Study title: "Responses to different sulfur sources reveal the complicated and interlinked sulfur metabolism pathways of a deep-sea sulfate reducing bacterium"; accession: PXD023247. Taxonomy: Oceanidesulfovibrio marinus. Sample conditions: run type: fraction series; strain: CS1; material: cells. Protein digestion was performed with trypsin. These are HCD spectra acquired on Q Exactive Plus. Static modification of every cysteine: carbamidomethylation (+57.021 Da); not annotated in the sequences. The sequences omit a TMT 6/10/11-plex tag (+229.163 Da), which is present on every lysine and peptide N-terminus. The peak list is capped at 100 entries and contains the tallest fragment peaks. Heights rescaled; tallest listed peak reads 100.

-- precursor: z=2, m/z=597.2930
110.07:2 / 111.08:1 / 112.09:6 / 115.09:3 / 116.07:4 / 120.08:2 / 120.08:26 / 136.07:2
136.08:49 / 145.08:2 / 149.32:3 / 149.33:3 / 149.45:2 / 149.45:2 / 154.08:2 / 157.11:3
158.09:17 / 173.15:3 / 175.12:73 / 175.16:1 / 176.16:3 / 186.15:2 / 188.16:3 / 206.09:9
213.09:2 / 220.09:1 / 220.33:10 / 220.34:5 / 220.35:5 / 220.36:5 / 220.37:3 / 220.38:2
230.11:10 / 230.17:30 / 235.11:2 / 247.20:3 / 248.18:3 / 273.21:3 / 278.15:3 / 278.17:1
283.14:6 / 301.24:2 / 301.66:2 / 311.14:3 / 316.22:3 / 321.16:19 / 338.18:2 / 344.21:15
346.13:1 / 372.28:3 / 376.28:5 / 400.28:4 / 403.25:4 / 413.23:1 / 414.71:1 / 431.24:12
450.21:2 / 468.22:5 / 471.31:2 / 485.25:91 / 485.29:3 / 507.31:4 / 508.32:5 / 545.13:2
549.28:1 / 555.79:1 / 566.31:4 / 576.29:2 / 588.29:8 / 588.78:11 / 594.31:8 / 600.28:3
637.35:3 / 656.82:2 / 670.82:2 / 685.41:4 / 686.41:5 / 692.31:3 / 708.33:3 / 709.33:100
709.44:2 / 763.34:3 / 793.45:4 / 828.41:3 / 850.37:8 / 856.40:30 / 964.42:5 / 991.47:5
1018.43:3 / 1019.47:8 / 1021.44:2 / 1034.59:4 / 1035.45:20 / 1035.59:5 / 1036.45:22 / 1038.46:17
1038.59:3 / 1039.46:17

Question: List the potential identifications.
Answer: {"NSYDFYR": "firm, 99%"}

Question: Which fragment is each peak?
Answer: y1 +R = 175.12, y2 +Y = 338.18, y3 +F = 485.25, y4 +D = 600.28, y5 +Y = 763.34, y6 +S = 850.37, b1 +N = 344.21, b2 +S = 431.24, b3 +Y = 594.31, b4 +D = 709.33, b5 +F = 856.40, b6 +Y = 1019.47, y1-H2O = 157.11, y1-NH3 = 158.09, y2-NH3 = 321.16, y3-NH3 = 468.22, b2-H2O = 413.23, b4-NH3 = 692.31, a1 = 316.22, a2 = 403.25, a3 = 566.31, a5 = 828.41, a6 = 991.47, precursor-H2O++ = 588.29, precursor-NH3++ = 588.78, int FY-CO = 283.14, int FY = 311.14, immonium R-NH3 = 112.09, immonium F = 120.08, immonium Y = 136.08, intact tag = 230.17

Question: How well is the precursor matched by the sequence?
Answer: A theoretical m/z of 597.2931 puts the error at -0.1 ppm.

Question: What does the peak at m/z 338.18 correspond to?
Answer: What appears at m/z 338.18 is y2, namely the last 2 residues (YR), charge 1+.